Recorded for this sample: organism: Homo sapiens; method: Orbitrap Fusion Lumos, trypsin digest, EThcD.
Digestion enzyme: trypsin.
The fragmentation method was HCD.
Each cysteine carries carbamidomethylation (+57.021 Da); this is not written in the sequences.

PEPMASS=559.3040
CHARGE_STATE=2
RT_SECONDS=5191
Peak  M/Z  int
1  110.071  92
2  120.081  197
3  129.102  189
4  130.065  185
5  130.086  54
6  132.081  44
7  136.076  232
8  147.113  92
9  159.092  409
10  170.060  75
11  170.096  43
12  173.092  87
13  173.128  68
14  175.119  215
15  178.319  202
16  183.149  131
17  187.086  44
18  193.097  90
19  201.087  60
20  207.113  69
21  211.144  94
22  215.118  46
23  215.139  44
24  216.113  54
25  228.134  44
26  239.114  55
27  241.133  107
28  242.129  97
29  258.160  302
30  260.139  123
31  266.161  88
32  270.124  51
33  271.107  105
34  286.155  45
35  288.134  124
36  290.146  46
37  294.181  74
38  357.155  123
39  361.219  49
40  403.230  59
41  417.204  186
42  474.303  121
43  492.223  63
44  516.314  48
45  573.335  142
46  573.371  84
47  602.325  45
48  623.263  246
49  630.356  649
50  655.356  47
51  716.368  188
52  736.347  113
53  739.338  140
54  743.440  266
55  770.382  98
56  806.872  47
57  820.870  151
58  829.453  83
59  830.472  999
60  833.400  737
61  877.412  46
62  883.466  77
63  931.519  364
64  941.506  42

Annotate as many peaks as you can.
175.12 y1 +R | 290.15 y2 +D | 403.23 y3 +I | 516.31 y4 +L | 573.34 y5 +G | 630.36 y6 +G | 743.44 y7 +L | 830.47 y8 +S | 931.52 y9 +T | 288.13 b2 +WT | 270.12 b2-H2O | 357.16 b3-H2O | 260.14 a2 | 228.13 internal-LGG | 159.09 imm(W)

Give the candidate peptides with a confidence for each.
WTSLGGLIDR (0.99)